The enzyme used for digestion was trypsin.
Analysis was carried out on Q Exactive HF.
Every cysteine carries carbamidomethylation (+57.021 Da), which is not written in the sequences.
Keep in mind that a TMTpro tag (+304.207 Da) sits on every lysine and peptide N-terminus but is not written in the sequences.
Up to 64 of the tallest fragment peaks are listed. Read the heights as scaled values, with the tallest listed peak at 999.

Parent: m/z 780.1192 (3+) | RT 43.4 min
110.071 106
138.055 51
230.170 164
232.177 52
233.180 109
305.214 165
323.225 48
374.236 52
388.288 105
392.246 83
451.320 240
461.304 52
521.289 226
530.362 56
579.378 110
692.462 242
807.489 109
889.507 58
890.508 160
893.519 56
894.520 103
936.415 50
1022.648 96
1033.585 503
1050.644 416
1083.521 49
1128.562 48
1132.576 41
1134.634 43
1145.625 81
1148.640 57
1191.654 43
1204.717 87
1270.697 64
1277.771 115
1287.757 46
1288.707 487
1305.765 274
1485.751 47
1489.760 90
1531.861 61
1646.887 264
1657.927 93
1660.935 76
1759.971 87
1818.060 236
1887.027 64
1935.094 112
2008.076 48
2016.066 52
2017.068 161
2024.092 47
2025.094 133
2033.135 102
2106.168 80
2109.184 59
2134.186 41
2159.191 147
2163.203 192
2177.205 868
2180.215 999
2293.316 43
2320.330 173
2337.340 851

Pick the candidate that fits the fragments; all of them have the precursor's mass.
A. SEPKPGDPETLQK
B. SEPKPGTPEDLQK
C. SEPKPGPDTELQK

(B)

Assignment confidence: confident, 99%
What each peak is: 305.21 (intact tag), 392.25 (b1), 451.32 (y1), 521.29 (b2), 579.38 (y2), 692.46 (y3), 807.49 (y4), 1022.65 (a4), 1033.59 (y6), 1050.64 (b4), 1134.63 (y7), 1191.65 (y8), 1204.72 (b6), 1270.70 (y9-H2O), 1277.77 (a7), 1287.76 (b7-H2O), 1288.71 (y9), 1305.77 (b7), 1531.86 (b9), 1646.89 (b10), 1759.97 (b11), 1818.06 (y11)